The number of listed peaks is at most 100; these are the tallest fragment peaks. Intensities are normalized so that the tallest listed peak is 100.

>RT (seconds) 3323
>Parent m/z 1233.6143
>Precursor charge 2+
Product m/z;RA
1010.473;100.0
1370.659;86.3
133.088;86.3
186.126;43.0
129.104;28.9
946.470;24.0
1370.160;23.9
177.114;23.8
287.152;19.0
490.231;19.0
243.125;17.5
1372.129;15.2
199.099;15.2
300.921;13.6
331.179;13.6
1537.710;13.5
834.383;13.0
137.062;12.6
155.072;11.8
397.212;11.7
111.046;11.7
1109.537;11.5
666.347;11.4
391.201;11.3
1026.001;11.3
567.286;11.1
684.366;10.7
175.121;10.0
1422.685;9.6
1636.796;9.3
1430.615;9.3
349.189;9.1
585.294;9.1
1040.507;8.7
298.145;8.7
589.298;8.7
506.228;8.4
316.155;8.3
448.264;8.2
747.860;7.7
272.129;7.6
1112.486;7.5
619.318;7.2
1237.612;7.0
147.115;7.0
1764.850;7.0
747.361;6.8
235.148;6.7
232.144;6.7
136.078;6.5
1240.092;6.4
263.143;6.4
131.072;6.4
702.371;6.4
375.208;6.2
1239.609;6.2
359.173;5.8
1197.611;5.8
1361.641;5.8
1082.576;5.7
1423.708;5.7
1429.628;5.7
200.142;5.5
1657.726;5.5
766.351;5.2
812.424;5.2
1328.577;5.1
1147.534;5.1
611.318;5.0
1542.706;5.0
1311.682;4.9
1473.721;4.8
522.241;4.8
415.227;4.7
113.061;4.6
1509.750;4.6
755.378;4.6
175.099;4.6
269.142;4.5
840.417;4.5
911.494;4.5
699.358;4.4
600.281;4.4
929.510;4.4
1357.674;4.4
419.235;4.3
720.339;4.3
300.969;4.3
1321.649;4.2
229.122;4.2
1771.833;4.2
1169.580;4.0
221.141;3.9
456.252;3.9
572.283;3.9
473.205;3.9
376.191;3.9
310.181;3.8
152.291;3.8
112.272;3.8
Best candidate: DLSVSTVQVDGQQVPFM[+15.9949]LDSER
ID confidence: very high, 99%
Precursor mass error: +16.1 ppm
Bond coverage: 15 of 21
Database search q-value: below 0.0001
Residues the ladder does not order: D1-L2, S5-V7, G11-Q12, P15-F16, S20-E21
What each peak is: y1 = 175.12, b2 = 229.12, int(VDG) = 272.13, b3-H2O = 298.15, b3 = 316.16, y3 = 391.20, b4-H2O = 397.21, b4 = 415.23, y4 = 506.23, b6-H2O = 585.29, y5 = 619.32, b7-H2O = 684.37, b7 = 702.37, y6 = 766.35, b8-H2O = 812.42, b9-H2O = 911.49, b9 = 929.51, y8-CH4SO = 946.47, y8 = 1010.47, y9 = 1109.54, y10 = 1237.61, b13 = 1357.67, y12 = 1422.69, y13-CH4SO = 1473.72, y13 = 1537.71, y14 = 1636.80, y15 = 1764.85

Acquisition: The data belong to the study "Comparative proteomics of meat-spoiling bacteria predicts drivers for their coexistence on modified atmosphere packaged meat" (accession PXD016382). Experimental condition: material: bacterial cells; medium: meat simulation medium; time: exponential growth phase. The peptides come from proteins digested with trypsin. Spectra from Q Exactive HF-X, fragmentation method HCD.